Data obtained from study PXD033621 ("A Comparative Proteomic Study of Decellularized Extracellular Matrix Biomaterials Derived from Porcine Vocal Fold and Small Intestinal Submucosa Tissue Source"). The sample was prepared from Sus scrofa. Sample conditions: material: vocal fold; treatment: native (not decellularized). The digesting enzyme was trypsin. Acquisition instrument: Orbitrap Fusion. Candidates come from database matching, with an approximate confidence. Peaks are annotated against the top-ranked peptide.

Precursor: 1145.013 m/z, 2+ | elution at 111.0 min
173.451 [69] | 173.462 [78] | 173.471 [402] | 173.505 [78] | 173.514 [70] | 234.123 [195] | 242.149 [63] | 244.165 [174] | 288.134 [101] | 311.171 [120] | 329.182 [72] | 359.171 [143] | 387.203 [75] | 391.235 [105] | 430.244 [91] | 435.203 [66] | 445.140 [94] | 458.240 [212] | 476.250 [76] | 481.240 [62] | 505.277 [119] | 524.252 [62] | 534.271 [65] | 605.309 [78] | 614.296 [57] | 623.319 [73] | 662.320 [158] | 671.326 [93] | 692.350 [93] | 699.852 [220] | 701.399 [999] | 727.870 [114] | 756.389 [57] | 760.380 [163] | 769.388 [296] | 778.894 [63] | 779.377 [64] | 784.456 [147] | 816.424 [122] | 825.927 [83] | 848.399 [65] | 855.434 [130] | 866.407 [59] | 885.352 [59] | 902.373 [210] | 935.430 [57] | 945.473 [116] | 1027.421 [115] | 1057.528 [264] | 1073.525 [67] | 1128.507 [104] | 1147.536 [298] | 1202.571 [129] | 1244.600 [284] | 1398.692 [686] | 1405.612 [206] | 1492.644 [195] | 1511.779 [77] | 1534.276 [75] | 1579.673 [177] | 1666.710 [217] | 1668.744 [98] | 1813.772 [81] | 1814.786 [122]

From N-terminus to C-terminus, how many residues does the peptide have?
Its length is 21 residues.

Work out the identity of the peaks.
b3 (242.149), y2 (244.165), b4-H2O (311.171), b4 (329.182), internal NFP (359.171), y3 (391.235), internal PC(+58.01)AD (445.140), b5-H2O (458.240), b5 (476.250), y4 (505.277), b6-H2O (605.309), y11-NH3 2+ (614.296), b6 (623.319), y6 (701.399), b8-H2O (779.377), y7 (816.424), b9-H2O (866.407), b10-H2O (1027.421), y10-NH3 (1128.507), y11 (1244.600), y12 (1405.612), y13 (1492.644), y14 (1579.673), y15 (1666.710), y16 (1813.772), y16 13C (1814.786)

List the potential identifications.
AVASFFSSSC(+58.01)VPC(+58.01)ADPVNFPK
Probability: 99%
Alternative assignments: none close

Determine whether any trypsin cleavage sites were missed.
No site was missed.

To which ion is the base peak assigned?
The peak at m/z 701.399 is the ion y6, which here means the last 6 residues (PVNFPK), charge 1+.